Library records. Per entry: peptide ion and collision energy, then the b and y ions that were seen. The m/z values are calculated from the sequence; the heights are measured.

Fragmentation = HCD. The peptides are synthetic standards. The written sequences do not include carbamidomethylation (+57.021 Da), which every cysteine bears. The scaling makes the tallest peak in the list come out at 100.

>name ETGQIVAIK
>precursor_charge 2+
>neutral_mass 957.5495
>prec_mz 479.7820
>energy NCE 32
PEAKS
1) 147.113 83 [y1]
2) 231.098 12 [b2]
3) 260.197 46 [y2]
4) 331.234 100 [y3]
5) 336.226 3 [y6++]
6) 415.261 2 [y8++]
7) 416.178 2 [b4]
8) 430.302 89 [y4]
9) 529.262 1 [b5]
10) 543.386 83 [y5]
11) 628.330 1 [b6]
12) 671.445 15 [y6]
13) 728.466 73 [y7]
14) 829.514 8 [y8]
//

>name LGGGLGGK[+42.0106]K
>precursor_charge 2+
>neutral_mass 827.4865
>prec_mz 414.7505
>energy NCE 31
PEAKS
1) 147.113 25 [y1]
2) 171.113 28 [b2]
3) 228.134 13 [b3]
4) 272.676 3 [y5++]
5) 285.156 29 [b4]
6) 317.218 16 [y2]
7) 374.240 17 [y3]
8) 398.240 3 [b5]
9) 431.261 62 [y4]
10) 512.283 4 [b7]
11) 544.345 13 [y5]
12) 601.367 13 [y6]
13) 658.388 43 [y7]
14) 715.410 100 [y8]
//

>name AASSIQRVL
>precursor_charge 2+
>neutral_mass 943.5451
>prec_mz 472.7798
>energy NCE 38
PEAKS
1) 132.102 7 [y1]
2) 143.081 58 [b2]
3) 230.114 9 [b3]
4) 231.170 4 [y2]
5) 314.711 2 [y5++]
6) 387.271 23 [y3]
7) 515.330 100 [y4]
8) 628.414 52 [y5]
9) 714.389 5 [b7]
10) 715.446 53 [y6]
11) 802.478 95 [y7]
12) 813.458 2 [b8]
13) 873.515 13 [y8]
//

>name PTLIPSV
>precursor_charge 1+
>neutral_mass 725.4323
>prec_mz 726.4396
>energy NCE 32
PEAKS
1) 199.108 13 [b2]
2) 205.118 5 [y2]
3) 302.171 69 [y3]
4) 312.192 100 [b3]
5) 415.255 12 [y4]
6) 425.276 35 [b4]
7) 522.329 3 [b5]
8) 609.361 2 [b6]
//

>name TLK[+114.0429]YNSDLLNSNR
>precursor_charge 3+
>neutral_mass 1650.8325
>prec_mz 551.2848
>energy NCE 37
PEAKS
1) 175.119 13 [y1]
2) 215.139 10 [b2]
3) 289.162 5 [y2]
4) 376.194 22 [y3]
5) 457.277 18 [b3]
6) 490.237 100 [y4]
7) 603.321 68 [y5]
8) 620.340 5 [b4]
9) 716.405 25 [y6]
10) 734.383 1 [b5]
11) 821.415 1 [b6]
12) 831.432 10 [y7]
13) 918.464 9 [y8]
14) 936.442 6 [b7]
15) 1032.507 9 [y9]
16) 1049.526 2 [b8]
17) 1195.570 4 [y10]
//

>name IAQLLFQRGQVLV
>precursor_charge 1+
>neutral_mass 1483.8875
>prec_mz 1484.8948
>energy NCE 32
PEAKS
1) 185.128 9 [b2]
2) 313.187 100 [b3]
3) 426.271 83 [b4]
4) 539.355 57 [b5]
5) 671.420 17 [y6]
6) 686.424 32 [b6]
7) 799.478 19 [y7]
8) 814.482 15 [b7]
9) 946.547 18 [y8]
10) 970.583 83 [b8]
11) 1027.605 30 [b9]
12) 1059.631 15 [y9]
13) 1155.663 15 [b10]
14) 1254.732 14 [b11]
15) 1367.816 36 [b12]
//

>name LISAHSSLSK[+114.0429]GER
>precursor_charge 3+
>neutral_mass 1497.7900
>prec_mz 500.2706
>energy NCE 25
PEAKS
1) 175.119 1 [y1]
2) 227.175 10 [b2]
3) 302.164 1 [y4++]
4) 345.680 3 [y5++]
5) 361.183 5 [y3]
6) 557.784 10 [y9++]
7) 593.302 3 [y10++]
8) 603.321 2 [y4]
9) 636.818 100 [y11++]
10) 690.353 5 [y5]
11) 693.360 26 [y12++]
12) 696.367 1 [b7]
13) 803.437 1 [y6]
14) 809.452 1 [b8]
15) 890.469 2 [y7]
16) 977.501 4 [y8]
//

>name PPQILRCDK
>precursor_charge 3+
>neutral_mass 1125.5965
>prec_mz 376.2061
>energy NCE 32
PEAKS
1) 147.113 15 [y1]
2) 195.113 4 [b2]
3) 262.140 4 [y2]
4) 289.639 1 [y4++]
5) 323.171 8 [b3]
6) 346.181 4 [y5++]
7) 353.224 2 [b6++]
8) 402.723 10 [y6++]
9) 422.170 9 [y3]
10) 433.239 1 [b7++]
11) 436.255 5 [b4]
12) 466.753 17 [y7++]
13) 490.753 6 [b8++]
14) 578.271 17 [y4]
15) 691.356 47 [y5]
16) 804.440 100 [y6]
17) 932.498 57 [y7]
//

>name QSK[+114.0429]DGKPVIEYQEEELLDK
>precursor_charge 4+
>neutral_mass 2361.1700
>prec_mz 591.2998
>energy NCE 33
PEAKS
1) 147.113 36 [y1]
2) 216.098 9 [b2]
3) 262.140 66 [y2]
4) 375.224 59 [y3]
5) 477.754 16 [b8++]
6) 488.308 38 [y4]
7) 534.296 21 [b9++]
8) 583.782 7 [y9++]
9) 598.817 28 [b10++]
10) 617.350 45 [y5]
11) 680.349 11 [b11++]
12) 744.378 10 [b12++]
13) 746.393 71 [y6]
14) 758.379 18 [b6]
15) 875.436 100 [y7]
16) 954.500 14 [b8]
17) 1003.494 17 [y8]
18) 1166.558 13 [y9]
//

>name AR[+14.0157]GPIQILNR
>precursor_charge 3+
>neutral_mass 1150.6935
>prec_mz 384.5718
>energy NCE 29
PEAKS
1) 175.119 23 [y1]
2) 198.621 6 [b4++]
3) 201.627 3 [y3++]
4) 242.161 5 [b2]
5) 255.163 4 [b5++]
6) 289.162 26 [y2]
7) 299.183 41 [b3]
8) 319.193 4 [b6++]
9) 396.235 7 [b4]
10) 402.246 82 [y3]
11) 509.319 61 [b5]
12) 515.330 100 [y4]
13) 637.378 41 [b6]
14) 643.389 29 [y5]
15) 750.462 3 [b7]
16) 756.473 1 [y6]
//

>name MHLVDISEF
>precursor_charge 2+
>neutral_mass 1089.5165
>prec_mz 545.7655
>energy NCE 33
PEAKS
1) 166.086 100 [y1]
2) 269.107 37 [b2]
3) 382.191 42 [b3]
4) 398.705 3 [b7++]
5) 481.259 16 [b4]
6) 596.286 54 [b5]
7) 709.370 26 [b6]
8) 796.402 13 [b7]
9) 925.445 8 [b8]
//